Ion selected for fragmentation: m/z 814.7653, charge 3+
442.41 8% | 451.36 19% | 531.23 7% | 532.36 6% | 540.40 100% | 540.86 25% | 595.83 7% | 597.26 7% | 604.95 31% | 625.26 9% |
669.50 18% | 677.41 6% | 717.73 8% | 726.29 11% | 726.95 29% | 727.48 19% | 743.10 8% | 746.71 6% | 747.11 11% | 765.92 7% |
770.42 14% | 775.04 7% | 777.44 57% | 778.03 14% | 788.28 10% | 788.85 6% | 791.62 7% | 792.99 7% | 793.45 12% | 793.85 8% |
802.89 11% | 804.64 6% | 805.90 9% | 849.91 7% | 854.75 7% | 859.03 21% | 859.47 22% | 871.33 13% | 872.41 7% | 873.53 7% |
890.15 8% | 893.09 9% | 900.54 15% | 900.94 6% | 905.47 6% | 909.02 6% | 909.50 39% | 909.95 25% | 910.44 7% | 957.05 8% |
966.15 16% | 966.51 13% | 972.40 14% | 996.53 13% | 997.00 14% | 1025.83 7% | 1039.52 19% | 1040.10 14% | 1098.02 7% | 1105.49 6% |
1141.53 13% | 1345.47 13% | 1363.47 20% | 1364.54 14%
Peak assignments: y2^2+ (442.41) | y1 (451.36) | y4^2+ (540.40) | a5 (597.26) | y5^2+ (604.95) | b5 (625.26) | y6^2+ (669.50) | b6 (726.29) | y7^2+ (726.95) | y13^3+ (747.11) | y8^2+ (777.44) | y9^2+ (859.47) | b7-H2O (871.33) | b7-H2O isotope (872.41) | y10-H2O^2+ (900.54) | y10^2+ (909.50) | y11-H2O^2+ (957.05) | y11^2+ (966.15) | b8-H2O (972.40) | b14^2+ (996.53) | y12^2+ (1039.52) | b9 (1105.49) | b11-H2O (1345.47) | b11 (1363.47) | b11 isotope (1364.54)
Top hit: GFC(cam)FITYTDEEPVK(tmtpro)K(tmtpro) - very high
Precursor mass error: -2.3 ppm; Intensity explained: 57%; Bond coverage: 12 of 14; Protein: Heterogeneous nuclear ribonucleoprotein D-like (HNRNPDL, O14979); Residues: 275-289; Neutral mass: 2441.274 Da

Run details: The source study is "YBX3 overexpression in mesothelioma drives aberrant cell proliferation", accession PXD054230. Sample species: Homo sapiens. Recorded for this sample: material: cultured cells; mixed conditions: mesothelioma patient-derived cell lines 7T, 8T, 13T and healthy primary control cells. The protease here was trypsin. The measurements used Orbitrap Fusion Lumos as the mass spectrometer and CID for fragmentation. Low-resolution MS/MS; allow 0.5 m/z on fragment masses.